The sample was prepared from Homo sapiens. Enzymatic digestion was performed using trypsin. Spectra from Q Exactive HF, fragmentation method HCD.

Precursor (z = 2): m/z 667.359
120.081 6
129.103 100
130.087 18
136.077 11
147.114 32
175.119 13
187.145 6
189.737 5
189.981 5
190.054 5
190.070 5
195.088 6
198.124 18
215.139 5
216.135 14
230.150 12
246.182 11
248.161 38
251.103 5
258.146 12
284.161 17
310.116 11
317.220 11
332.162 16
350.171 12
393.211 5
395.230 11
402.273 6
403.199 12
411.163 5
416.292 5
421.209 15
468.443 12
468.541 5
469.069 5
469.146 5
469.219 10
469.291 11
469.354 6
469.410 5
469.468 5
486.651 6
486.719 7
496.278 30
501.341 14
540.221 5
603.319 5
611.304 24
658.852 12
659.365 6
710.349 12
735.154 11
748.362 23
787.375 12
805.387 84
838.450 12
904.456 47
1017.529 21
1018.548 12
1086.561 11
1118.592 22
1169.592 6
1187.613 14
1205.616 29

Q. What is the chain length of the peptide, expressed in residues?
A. Peptide length = 12 residues.

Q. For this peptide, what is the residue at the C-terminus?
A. Lysine, K.

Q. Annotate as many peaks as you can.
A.
* 147.114 = y1 +K
* 248.161 = y2 +T
* 395.230 = y3 +F
* 496.278 = y4 +T
* 611.304 = y5 +D
* 748.362 = y6 +H
* 805.387 = y7 +G
* 403.199 = y7(2+)
* 904.456 = y8 +V
* 1017.529 = y9 +L
* 1118.592 = y10 +T
* 1205.616 = y11 +S
* 603.319 = y11(2+)
* 216.135 = b2 +KS
* 838.450 = b8
* 1086.561 = b10 +TF
* 1187.613 = b11 +T
* 129.103 = y1-H2O
* 130.087 = y1-NH3
* 230.150 = y2-H2O
* 787.375 = y7-H2O
* 198.124 = b2-H2O
* 1169.592 = b11-H2O
* 658.852 = parent-NH3(2+)
* 187.145 = TL-CO internal
* 195.088 = GH internal
* 215.139 = TL internal
* 310.116 = GHD internal
* 332.162 = TFT-H2O internal
* 350.171 = TFT internal
* 411.163 = GHDT internal
* 120.081 = imm F

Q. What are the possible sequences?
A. KSTLVGHDTFTK, probability 99%

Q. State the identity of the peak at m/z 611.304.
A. Identity of m/z 611.304: y5 - the last 5 residues (DTFTK), charge 1+.

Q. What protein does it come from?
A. Streptavidin (P22629, Streptomyces avidinii), residues 145 to 156.

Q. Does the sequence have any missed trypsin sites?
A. Missed cleavage count: 1; located after K1.

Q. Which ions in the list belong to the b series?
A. b2, b8, b10 and b11.